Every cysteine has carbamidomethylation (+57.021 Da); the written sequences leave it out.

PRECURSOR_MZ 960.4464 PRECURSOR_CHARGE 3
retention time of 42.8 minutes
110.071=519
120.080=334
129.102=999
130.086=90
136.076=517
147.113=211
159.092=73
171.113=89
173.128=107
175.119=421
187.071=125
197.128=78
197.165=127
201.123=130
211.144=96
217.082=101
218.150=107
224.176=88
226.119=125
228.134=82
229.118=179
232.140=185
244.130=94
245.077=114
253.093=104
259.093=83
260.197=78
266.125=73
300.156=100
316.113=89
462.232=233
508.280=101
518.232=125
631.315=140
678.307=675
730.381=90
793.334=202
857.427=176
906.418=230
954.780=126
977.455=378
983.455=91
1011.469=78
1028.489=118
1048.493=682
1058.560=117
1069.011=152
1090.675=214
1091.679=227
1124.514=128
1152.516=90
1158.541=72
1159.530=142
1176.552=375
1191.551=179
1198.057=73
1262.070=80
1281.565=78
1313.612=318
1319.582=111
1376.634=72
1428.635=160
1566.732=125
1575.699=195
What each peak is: 175.119 = y1+; 462.232 = y4+; 678.307 = y6+; 793.334 = y7+; 906.418 = y8+; 977.455 = y9+; 1048.493 = y10+; 1176.552 = y11+; 1313.612 = y12+; 1428.635 = y13+; 1575.699 = y14+; 983.455 = y17++; 1262.070 = y22++; 1319.582 = y23++; 857.427 = b7+; 1028.489 = b9+; 1191.551 = b10+; 1566.732 = b13+; 1158.541 = y11-H2O+; 1159.530 = y11-NH3+; 1124.514 = y20-NH3++; 224.176 = b2-H2O+; 1011.469 = b9-NH3+; 954.780 = p-NH3+++; 171.113 = LG internal; 187.071 = EG internal; 201.123 = LD-CO internal; 217.082 = SE internal; 229.118 = LD internal; 245.077 = DE internal; 253.093 = DH internal; 259.093 = EE internal; 266.125 = HQ internal; 300.156 = ELG internal; 110.071 = imm. H; 120.080 = imm. F; 136.076 = imm. Y
Best match: KLDEEELGNYLFDHQAALDSEGTER (prob. 99%)
Modified residues: none; Cleavages seen: 17 of 24; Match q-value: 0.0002; Observed mass: 2878.317 Da; Termini: one end was not made by the enzyme; Order not fixed by the main ion series: K1-L2, E4-L7, S20-E21, G22-E24

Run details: Taxon: Prevotella intermedia ATCC 25611 = DSM 20706. Recorded for this sample: strain: ATCC 25611; medium: brain-heart infusion and tryptic soy broth with hemin, vitamin K and cysteine; time: 24 h growth. Proteolytic enzyme: trypsin. Acquisition instrument: Orbitrap Fusion Lumos.